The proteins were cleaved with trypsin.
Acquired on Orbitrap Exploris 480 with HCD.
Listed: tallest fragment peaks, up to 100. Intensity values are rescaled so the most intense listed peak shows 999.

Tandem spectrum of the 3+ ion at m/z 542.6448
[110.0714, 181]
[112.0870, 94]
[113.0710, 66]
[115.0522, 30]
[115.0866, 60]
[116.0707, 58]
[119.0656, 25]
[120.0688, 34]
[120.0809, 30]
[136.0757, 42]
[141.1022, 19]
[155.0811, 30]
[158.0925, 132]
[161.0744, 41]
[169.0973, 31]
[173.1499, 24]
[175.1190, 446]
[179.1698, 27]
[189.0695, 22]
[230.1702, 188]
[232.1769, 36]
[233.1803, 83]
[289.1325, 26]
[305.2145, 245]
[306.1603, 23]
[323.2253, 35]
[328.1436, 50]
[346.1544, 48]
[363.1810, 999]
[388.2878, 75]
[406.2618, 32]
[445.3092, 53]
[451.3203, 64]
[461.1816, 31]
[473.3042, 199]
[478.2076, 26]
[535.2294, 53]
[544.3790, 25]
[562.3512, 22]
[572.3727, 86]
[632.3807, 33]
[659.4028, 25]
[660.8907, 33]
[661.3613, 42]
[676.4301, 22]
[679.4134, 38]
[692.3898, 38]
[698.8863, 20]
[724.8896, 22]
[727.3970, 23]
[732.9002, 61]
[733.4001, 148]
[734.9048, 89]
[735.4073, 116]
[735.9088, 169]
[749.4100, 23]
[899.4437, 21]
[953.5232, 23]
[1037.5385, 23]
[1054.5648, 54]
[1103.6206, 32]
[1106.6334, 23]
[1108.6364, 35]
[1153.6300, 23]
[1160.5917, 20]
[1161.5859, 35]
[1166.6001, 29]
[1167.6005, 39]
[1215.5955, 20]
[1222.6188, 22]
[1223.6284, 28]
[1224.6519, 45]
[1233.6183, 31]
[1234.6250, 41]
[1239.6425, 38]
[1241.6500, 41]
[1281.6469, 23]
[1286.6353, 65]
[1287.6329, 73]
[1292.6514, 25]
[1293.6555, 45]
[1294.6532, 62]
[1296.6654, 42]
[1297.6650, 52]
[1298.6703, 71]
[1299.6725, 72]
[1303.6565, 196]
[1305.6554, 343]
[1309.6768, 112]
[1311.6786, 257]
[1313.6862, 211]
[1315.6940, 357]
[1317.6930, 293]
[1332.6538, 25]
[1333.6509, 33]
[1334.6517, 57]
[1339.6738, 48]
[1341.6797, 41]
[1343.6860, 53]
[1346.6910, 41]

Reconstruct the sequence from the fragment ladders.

The precursor has m/z 542.6448 and charge 3+, which gives a neutral mass of 1624.913 Da.

y-ion series, C-terminus onward, starting at 19.018 (water plus a proton):
y1 175.1190: +156.1012 = R
y2 306.1603: +131.0413 = M
y3 363.1810: +57.0207 = G
y4 478.2076: +115.0266 = D
y5 535.2294: +57.0218 = G
y7 1054.5648: +519.3354 = a gap that may be K(+304.21) + S (this step gives no order)
y8 1153.6300: +99.0652 = V
From the final y ion to the whole peptide (MH+): 472.29 = a gap that may be A + P, after taking off the terminal +304.21 (this step gives no order)

Start at 1.007 (a proton) and follow the b series from the N-terminus:
b2 473.3042: +472.2969 = a gap that may be A + P, after taking off the terminal +304.21 (this step gives no order)
b3 572.3727: +99.0685 = V
b4 659.4028: +87.0301 = S

Joining the ladders at b 659.4028 and y 535.2294: 432.29 = K(+304.21)

The steps fix [472.2969]VSK(+304.21)GDGMR, where a mass stands for residues that they leave open.

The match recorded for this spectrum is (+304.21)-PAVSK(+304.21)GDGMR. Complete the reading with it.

472.2969 Da is (+304.21)-PA, whose residues add up to 472.297.
Its calculated mass is 1624.922 Da, and the precursor gives 1624.913.

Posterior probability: 99%
Peaks accounted for:
Imm-R-17 112.0870
y1-17 158.0925
y1 175.1190
y2-17 289.1325
cleaved tag 305.2145
y2 306.1603
y3-17 346.1544
y3 363.1810
a2 445.3092
y4-17 461.1816
b2 473.3042
y4 478.2076
y5 535.2294
a3 544.3790
b3 572.3727
b7^2 632.3807
b4 659.4028
b8^2 660.8907
internal VSK(+304.21)G 676.4301
internal SK(+304.21)GD 692.3898
y7-17 1037.5385
y7 1054.5648
y8 1153.6300